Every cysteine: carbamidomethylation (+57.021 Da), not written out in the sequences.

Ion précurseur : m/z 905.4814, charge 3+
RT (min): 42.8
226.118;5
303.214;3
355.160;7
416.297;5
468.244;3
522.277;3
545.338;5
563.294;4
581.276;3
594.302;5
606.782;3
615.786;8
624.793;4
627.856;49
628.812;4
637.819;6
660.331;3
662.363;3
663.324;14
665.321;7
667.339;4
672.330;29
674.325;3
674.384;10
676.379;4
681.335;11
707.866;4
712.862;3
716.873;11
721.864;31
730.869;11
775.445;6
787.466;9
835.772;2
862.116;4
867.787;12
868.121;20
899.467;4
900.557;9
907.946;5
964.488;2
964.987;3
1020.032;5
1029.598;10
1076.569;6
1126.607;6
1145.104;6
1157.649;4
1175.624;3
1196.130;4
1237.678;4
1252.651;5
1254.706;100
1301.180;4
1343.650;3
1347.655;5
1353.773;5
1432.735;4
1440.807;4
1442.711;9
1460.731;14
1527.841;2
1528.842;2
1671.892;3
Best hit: IPNTHLVMHGSSSVPQELLEEIRK
Reliability: 99%
Not ruled out: none found
PTMs: none | Formula: C118H196N34O37S | Calculated mass: 2713.4221 Da | Error: +0.1 ppm | Share of listed intensity explained: 83% | From protein: Fructose-1,6-bisphosphate aldolase (fba, Q0KE54) | Observed mass: 2713.422 Da | Residues whose order the peaks leave open: N3-T4, M8-H9, G10-S11, R23-K24
Ions assigned: int PQ at 226.12, y(2) at 303.21, int PQE at 355.16, y(3) at 416.30, int PQEL at 468.24, b(9)^2 at 522.28, y(4) at 545.34, b(5) at 563.29, b(11)^2 at 594.30, y(10)^2 at 627.86, b(12)-H2O^2 at 628.81, b(12)^2 at 637.82, int PNTHLV at 662.36, b(13)-H2O^2 at 672.33, y(5) at 674.38, b(6) at 676.38, b(13)^2 at 681.34, b(14)-H2O^2 at 721.86, b(14)^2 at 730.87, b(7) at 775.45, y(6) at 787.47, y(23)^3 at 867.79, y(23)^3 isotope at 868.12, y(7) at 900.56, b(17)^2 at 907.95, b(18)^2 at 964.49, b(18)^2 isotope at 964.99, y(18)^2 at 1020.03, y(8) at 1029.60, y(19)^2 at 1076.57, y(20)^2 at 1145.10, y(9) at 1157.65, y(10)-NH3 at 1237.68, y(22)^2 at 1252.65, y(10) at 1254.71, y(23)^2 at 1301.18, b(13)-H2O at 1343.65, y(11) at 1353.77, a(14) at 1432.74, y(12) at 1440.81, b(14)-H2O at 1442.71, b(14) at 1460.73, y(13) at 1527.84, y(13) isotope at 1528.84, y(15) at 1671.89

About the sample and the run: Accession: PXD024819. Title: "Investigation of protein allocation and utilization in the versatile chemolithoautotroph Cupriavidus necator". The sample under study is from Cupriavidus necator H16. Conditions of this sample: strain: H16 (DSM 428); genome: GCA_000009285.2; material: whole cells; setting: chemostat steady state; medium: minimal medium, ammonium limitation (fructose carbon source); dilution rate: 0.20 per hour. Cleaved with trypsin. Fragmentation by HCD; spectra measured on Q Exactive HF.